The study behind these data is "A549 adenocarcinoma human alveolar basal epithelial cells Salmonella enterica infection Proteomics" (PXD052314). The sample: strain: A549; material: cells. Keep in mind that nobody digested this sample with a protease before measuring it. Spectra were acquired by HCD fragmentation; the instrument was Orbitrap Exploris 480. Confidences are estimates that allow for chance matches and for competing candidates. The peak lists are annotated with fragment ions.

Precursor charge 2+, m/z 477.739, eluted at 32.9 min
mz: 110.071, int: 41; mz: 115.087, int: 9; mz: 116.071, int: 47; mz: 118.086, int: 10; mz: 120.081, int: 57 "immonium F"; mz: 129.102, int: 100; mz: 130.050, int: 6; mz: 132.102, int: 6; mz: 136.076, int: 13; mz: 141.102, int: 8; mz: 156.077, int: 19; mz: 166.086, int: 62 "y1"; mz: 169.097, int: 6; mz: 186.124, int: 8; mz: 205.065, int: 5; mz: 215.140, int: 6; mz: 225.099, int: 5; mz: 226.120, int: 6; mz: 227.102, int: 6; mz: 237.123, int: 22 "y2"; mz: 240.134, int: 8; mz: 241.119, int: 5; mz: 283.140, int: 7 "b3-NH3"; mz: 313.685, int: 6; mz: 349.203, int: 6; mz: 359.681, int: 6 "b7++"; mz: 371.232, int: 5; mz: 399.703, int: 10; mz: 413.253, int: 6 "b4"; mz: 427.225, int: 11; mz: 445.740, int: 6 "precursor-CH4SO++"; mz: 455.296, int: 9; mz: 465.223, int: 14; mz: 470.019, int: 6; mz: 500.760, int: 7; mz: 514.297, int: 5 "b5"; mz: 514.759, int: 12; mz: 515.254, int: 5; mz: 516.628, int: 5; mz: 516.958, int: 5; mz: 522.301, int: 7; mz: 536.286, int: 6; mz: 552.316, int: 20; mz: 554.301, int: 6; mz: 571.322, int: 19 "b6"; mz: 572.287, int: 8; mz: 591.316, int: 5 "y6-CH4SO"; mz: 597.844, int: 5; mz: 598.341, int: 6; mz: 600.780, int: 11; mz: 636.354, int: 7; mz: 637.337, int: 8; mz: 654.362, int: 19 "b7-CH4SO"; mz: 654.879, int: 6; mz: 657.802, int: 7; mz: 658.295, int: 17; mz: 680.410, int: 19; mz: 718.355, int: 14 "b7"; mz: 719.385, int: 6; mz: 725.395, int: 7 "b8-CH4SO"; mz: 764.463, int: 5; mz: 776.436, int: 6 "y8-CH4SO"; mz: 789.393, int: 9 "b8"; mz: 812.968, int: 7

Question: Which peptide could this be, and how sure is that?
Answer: NGKLTGM[Oxidation]AF
Estimated probability: 99%

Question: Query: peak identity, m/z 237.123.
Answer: m/z 237.123 represents y2, namely the last 2 residues (AF), charge 1+.

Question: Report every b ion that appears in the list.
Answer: b4, b5, b6, b7 and b8.